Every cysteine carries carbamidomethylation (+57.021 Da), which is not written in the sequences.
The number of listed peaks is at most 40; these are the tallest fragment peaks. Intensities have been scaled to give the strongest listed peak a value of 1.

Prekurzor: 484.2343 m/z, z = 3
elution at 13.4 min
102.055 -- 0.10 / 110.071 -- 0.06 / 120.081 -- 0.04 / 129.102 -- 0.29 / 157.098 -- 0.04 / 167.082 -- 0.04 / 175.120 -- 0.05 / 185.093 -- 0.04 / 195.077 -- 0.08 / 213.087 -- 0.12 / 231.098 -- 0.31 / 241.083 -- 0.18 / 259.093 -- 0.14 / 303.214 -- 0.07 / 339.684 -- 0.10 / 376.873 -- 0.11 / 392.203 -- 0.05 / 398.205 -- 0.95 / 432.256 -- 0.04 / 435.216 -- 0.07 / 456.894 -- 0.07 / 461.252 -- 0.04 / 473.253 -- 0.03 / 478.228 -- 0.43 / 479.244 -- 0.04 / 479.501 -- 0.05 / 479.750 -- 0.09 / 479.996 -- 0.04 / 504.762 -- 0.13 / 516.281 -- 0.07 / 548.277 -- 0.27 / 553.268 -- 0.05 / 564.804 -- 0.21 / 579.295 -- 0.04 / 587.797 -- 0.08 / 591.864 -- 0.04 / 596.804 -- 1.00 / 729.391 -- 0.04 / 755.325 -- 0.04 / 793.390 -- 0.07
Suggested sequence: EEPSSKDVM(+15.99)EKR [0.99]
Formula: C58H99N17O24S
Mass error: +2.8 ppm
Matched intensity: 78%
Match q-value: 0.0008
Source protein: Chromogranin-A (CHGA, P10645)
Neutral mass: 1449.681 Da
Residues whose order the peaks leave open: S5-K6
Peak identities: 596.804 is y_10²⁺; 398.205 is y_10³⁺; 478.228 is precursor-H2O³⁺; 231.098 is a_2; 548.277 is y_9²⁺; 564.804 is y_10-CH4SO²⁺; 241.083 is b_2-H2O; 259.093 is b_2; 504.762 is y_8²⁺; 339.684 is y_5²⁺; 102.055 is a_1; 587.797 is y_10-H2O²⁺; 793.390 is y_6; 303.214 is y_2; 516.281 is y_9-CH4SO²⁺; 175.120 is y_1; 579.295 is y_4; 185.093 is int PS; 167.082 is int PS-H2O; 432.256 is y_3; 157.098 is int PS-CO; 729.391 is y_6-CH4SO; 755.325 is b_7-H2O

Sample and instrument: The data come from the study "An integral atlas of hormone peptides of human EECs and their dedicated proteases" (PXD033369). The sample was sourced from Homo sapiens. The sample: genotype: CPE knockout. Protease treatment was omitted before the peptides were measured. Spectrometer: Orbitrap Exploris 480.